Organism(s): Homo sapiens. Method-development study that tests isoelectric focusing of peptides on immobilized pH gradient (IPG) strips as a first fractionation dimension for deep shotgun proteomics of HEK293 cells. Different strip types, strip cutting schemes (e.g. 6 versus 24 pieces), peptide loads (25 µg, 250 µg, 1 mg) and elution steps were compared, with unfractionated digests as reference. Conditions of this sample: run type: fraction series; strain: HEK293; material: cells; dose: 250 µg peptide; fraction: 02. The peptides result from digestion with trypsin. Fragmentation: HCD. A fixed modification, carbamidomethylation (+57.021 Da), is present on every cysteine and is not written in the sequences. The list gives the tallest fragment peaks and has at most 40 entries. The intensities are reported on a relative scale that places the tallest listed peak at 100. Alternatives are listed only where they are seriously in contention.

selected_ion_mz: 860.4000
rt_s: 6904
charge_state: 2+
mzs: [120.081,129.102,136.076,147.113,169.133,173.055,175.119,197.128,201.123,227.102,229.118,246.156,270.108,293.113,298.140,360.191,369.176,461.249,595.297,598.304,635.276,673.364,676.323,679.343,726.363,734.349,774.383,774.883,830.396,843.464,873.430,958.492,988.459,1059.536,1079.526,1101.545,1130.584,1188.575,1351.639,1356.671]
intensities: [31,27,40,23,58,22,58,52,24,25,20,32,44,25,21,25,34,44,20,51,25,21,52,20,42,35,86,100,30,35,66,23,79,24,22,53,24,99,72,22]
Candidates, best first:
- [+43.0058]-EPVYSLDFQHGTAGR [99%]
Modified residues: carbamylation on the N-terminus; Chemical formula: C75H110N22O25; Monoisotopic mass: 1718.8012 Da; Precursor mass error: -9.2 ppm; Intensity explained: 72%; Bonds covered: 11 of 14; Source protein: Chromatin assembly factor 1 subunit B (CHAF1B, Q13112); Residues: 14-28; Taxon: Homo sapiens; Measured neutral mass: 1718.785 Da; Residues whose order the peaks leave open: G11-G14
Peak identities:
175.119,y1
461.249,y5
598.304,y6
726.363,y7
873.430,y8
988.459,y9
1101.545,y10
1188.575,y11
1351.639,y12
676.323,y12(2+)
774.383,y14(2+)
173.055,b1
270.108,b2
369.176,b3
169.133,int(PV-CO)
197.128,int(PV)
201.123,int(SL)
229.118,int(LD)
360.191,int(PVY)
120.081,Imm-F
136.076,Imm-Y
774.883,y14(2+) iso1